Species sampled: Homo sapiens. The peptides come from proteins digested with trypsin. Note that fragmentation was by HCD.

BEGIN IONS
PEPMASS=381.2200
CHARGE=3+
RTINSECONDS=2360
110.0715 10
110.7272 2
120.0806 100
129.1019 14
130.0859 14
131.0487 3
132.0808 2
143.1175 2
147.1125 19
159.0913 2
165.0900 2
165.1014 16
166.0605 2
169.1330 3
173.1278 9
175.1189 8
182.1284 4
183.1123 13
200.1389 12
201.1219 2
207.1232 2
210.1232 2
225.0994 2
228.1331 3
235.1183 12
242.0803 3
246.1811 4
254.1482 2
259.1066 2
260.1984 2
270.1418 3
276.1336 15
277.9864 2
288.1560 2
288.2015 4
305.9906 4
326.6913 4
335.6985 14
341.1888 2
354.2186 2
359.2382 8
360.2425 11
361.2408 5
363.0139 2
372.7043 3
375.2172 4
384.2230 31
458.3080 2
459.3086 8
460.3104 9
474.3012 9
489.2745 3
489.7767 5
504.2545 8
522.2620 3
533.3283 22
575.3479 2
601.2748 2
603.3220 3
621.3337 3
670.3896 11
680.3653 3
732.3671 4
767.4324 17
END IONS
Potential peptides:
  FQVPHSSLVK (probable)
Molecular formula: C53H84N14O14 | Error: +7.9 ppm | Matched intensity: 70% | Backbone bonds with an ion: 6 of 9 | From protein: Protein SSUH2 homolog (SSUH2, Q9Y2M2) | Taxon: Homo sapiens
Explained peaks:
120.0806 → F immonium
384.2230 → y7^2+
533.3283 → y5
147.1125 → y1
767.4324 → y7
276.1336 → b2
335.6985 → y6^2+
130.0859 → y1-NH3
129.1019 → y1-H2O
183.1123 → int. SL-H2O
200.1389 → int. QV-CO
235.1183 → int. PH
670.3896 → y6
110.0715 → H immonium
173.1278 → int. SL-CO
375.2172 → precursor-H2O^3+
246.1811 → y2
326.6913 → y6-H2O^2+
522.2620 → int. PHSSL
621.3337 → int. PHSSLV
228.1331 → int. QV
489.2745 → y9-NH3^2+
270.1418 → int. SSL-H2O
201.1219 → int. SL
207.1232 → int. PH-CO
259.1066 → b2-NH3
288.1560 → int. SSL
225.0994 → int. HS